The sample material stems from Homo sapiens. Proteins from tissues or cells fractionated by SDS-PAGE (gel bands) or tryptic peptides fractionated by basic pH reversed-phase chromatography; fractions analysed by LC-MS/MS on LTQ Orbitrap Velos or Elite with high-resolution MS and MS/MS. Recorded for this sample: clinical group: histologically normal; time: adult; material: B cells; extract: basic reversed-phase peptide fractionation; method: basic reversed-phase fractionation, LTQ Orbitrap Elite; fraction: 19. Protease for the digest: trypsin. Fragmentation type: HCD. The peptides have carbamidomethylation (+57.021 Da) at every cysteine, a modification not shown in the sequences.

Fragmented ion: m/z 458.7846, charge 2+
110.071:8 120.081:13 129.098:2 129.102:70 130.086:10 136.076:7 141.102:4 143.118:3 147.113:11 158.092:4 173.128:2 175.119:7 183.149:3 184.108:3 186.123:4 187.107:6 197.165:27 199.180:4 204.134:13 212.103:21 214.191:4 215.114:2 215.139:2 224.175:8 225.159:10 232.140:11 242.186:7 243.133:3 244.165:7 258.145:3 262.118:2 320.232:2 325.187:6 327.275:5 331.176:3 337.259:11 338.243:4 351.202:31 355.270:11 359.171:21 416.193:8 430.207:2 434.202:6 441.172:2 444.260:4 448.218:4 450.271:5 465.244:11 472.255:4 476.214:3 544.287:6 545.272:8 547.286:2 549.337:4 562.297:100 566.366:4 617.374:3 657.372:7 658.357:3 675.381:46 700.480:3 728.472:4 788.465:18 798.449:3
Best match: KLLPNFGK
Confidence: 99%
Modifications: none
Chemical formula: C44H73N11O10
Mass error: +0.5 ppm
Backbone bonds with an ion: 7 of 7
From protein: AMP deaminase 3 (AMPD3, Q01432)
Protein positions: 484-491
Taxon: Homo sapiens
Order not shown by the fragments: none
Annotation:
imm F 120.081
y1-H2O 129.102
y1-NH3 130.086
y1 147.113
int PN-CO 184.108
y2-H2O 186.123
y2-NH3 187.107
y2 204.134
int PN 212.103
a2 214.191
b2-H2O 224.175
b2-NH3 225.159
b2 242.186
int NF 262.118
int LPN 325.187
a3 327.275
b3-H2O 337.259
b3-NH3 338.243
y3 351.202
b3 355.270
int PNF 359.171
int PNFG 416.193
y4-NH3 448.218
p-NH3++ 450.271
y4 465.244
int LPNF 472.255
y5-NH3 545.272
b5-NH3 549.337
y5 562.297
b5 566.366
y6-NH3 658.357
y6 675.381
y7 788.465